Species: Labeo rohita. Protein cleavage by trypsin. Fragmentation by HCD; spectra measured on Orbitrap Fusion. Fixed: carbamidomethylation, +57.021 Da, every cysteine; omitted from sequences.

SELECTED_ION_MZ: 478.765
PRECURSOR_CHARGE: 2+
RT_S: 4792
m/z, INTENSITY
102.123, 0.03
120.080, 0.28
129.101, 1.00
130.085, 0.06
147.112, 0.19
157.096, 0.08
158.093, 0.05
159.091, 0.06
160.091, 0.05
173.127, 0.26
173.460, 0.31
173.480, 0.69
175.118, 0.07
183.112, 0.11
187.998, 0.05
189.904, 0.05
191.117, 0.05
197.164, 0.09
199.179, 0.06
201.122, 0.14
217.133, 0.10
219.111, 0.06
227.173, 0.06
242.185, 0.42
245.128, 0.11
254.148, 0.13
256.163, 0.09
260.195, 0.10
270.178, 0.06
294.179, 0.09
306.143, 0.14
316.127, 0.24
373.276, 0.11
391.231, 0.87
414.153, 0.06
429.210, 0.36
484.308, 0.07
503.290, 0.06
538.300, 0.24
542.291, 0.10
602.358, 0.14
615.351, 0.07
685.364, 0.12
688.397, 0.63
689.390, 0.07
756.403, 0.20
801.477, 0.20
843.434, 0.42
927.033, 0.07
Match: LSAFFPFK (confidence 99%)
Mods: none; Molecular formula: C50H69N9O10; Calculated monoisotopic mass: 955.5167 Da; Intensity explained: 47%; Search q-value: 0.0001; Source protein: Nucleolar protein 56 (H4Q32_019624, A0ABQ8LLH3); Residues: 48-55; Taxon: Labeo rohita; Observed mass: 955.515 Da; Order taken from the database: none
Ions assigned: 147.11: y1+, 294.18: y2+, 391.23: y3+, 538.30: y4+, 685.36: y5+, 756.40: y6+, 843.43: y7+, 201.12: b2+, 129.10: y1-H2O+, 130.09: y1-NH3+, 183.11: b2-H2O+, 254.15: b3-H2O+, 173.13: a2+, 306.14: internal-SAF, 120.08: imm. F